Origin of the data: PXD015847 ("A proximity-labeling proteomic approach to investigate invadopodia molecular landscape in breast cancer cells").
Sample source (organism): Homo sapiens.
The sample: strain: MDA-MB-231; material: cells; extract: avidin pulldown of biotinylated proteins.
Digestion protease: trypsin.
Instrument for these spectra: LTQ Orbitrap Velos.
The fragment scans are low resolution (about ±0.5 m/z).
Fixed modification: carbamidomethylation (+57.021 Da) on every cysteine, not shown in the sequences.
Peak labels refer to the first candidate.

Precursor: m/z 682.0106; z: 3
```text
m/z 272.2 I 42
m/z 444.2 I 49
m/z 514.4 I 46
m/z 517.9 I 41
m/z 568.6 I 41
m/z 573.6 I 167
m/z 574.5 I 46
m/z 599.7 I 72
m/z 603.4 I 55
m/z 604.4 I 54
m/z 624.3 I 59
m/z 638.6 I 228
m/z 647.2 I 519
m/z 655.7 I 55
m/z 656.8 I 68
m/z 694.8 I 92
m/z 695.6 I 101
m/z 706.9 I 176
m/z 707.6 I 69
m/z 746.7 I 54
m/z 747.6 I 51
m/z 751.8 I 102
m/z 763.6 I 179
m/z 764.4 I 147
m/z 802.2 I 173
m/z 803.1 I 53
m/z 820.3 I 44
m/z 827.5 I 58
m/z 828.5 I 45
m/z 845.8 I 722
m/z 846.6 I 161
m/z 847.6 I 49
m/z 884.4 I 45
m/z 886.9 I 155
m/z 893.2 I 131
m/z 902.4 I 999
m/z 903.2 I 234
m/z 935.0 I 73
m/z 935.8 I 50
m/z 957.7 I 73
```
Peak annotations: 573.6 y9 2+, 694.8 y11 2+, 751.8 y12 2+, 802.2 y13 2+, 845.8 y14 2+, 902.4 y15 2+, 514.4 b9 2+, 893.2 y15-H2O 2+, 638.6 y10 2+ or y16-H2O 3+
Interpretation: [+42.0106]-AQLSTILEEEKAQQEER, 0.75
Observed mass: 2043.010 Da